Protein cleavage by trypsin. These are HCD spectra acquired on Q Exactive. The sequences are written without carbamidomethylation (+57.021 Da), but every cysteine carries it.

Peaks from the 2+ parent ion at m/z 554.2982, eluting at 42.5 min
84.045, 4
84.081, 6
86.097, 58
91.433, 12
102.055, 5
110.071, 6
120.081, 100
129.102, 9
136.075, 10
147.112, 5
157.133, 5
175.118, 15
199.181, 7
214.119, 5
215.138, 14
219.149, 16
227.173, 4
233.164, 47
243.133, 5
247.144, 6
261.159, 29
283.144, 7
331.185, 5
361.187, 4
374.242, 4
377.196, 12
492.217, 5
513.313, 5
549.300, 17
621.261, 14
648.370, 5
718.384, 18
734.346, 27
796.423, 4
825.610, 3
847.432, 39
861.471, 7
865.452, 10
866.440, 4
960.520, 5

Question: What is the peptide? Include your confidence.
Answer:
1. FLLLEDAMR [high, 99%]

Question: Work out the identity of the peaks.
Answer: 175.118: y1, 377.196: y3, 492.217: y4, 621.261: y5, 734.346: y6, 847.432: y7, 960.520: y8, 261.159: b2, 374.242: b3, 233.164: a2, 199.181: int LL-CO, 215.138: int LE-CO, 227.173: int LL, 243.133: int LE, 84.045: immonium E-H2O, 86.097: immonium L/I, 102.055: immonium E, 120.081: immonium F

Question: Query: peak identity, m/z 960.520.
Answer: m/z 960.520 is identified as y8, representing the last 8 residues (LLLEDAMR), charge 1+.

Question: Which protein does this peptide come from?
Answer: BRD4-interacting chromatin-remodeling complex-associated protein-like (Bicral, Q8CHH5), residues 773 to 781.